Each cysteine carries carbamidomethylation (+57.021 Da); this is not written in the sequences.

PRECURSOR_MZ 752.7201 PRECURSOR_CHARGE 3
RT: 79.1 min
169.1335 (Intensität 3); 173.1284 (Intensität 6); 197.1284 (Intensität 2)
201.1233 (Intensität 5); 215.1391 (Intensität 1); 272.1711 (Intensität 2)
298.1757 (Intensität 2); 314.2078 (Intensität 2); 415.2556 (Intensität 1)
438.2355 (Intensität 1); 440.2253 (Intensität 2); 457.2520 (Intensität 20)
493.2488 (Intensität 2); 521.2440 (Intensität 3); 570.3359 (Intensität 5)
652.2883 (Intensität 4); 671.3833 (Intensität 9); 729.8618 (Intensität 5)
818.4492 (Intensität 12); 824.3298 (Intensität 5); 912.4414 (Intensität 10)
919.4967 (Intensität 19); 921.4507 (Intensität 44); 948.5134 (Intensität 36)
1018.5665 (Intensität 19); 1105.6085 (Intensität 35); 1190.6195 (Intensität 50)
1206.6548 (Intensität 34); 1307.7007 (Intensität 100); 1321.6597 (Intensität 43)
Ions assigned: a2 173.1284, int. LT-H2O 197.1284, b2 201.1233, int. LT 215.1391, b3 314.2078, b4 415.2556, y4-NH3 440.2253, y4 457.2520, int. PATNH 521.2440, y5 570.3359, int. PATNHM 652.2883, y6 671.3833, y13²⁺ 729.8618, y7 818.4492, y17-H2O²⁺ 912.4414, y8 919.4967, y17²⁺ 921.4507, y9 1018.5665, y11 1190.6195, y12 1321.6597
Hits: {"TVLTPATNHMGN[Deamidated]VTFTIPANR": "98%"}
Modifications: deamidation on N12; Formula: C98H158N28O31S; Error: +0.7 ppm; Intensity explained: 54%; Bonds covered: 12 of 20; Protein match: Complement C3 (C3, P01024); Measured neutral mass: 2255.138 Da; Residues whose order the peaks leave open: T1-V2, P5-N8, G11-N12, P18-R21

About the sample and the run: The biological material was derived from Homo sapiens. Recorded for this sample: clinical group: ovarian cancer metastasis; extract: ECM enrichment, urea solubilization, trypsin digest. Protein cleavage by trypsin. Data were collected on Q Exactive.